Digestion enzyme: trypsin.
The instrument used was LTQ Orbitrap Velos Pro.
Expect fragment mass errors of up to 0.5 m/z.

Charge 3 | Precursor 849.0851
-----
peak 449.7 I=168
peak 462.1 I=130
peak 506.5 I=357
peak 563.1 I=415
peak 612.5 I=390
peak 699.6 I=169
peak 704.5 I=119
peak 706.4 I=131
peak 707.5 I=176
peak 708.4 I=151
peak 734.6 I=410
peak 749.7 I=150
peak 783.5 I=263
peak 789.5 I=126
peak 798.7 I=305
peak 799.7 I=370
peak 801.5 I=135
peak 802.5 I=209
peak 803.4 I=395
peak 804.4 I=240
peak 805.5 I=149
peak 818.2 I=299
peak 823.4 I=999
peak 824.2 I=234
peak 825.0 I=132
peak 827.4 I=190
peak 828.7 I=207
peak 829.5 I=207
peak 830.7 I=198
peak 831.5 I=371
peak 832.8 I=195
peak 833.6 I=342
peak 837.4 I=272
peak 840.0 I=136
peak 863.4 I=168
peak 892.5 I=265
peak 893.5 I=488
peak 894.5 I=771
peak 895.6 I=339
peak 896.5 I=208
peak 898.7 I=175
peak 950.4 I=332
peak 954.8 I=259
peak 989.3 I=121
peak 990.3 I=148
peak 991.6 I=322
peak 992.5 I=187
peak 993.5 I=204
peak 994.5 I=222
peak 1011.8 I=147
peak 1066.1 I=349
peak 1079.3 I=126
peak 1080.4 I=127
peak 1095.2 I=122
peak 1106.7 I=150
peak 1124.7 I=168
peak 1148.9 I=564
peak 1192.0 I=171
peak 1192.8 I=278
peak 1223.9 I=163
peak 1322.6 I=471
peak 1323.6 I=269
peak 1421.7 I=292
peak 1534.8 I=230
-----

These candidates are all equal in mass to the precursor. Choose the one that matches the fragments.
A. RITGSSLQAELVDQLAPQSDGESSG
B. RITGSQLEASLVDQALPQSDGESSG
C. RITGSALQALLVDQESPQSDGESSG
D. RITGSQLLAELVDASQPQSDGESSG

Candidate C, RITGSALQALLVDQESPQSDGESSG.

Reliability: very high, 99%
Fragment matches: 1148.9 = b22++; 1322.6 = y13; 563.1 = b11++; 612.5 = b12++; 506.5 = b10++; 950.4 = y10; 798.7 = b15++; 1421.7 = y14; 1323.6 = y13 13C; 954.8 = b18++; 1534.8 = y15; 827.4 = b8; 898.7 = b9; 1192.0 = b23++; 699.6 = b7; 449.7 = b9++; 1124.7 = b11; 863.4 = y9; 1223.9 = b12; 1106.7 = b11-H2O; 1011.8 = b10; 789.5 = b15-H2O++; 1079.3 = y11 or y22-H2O++; 989.3 = b19-H2O++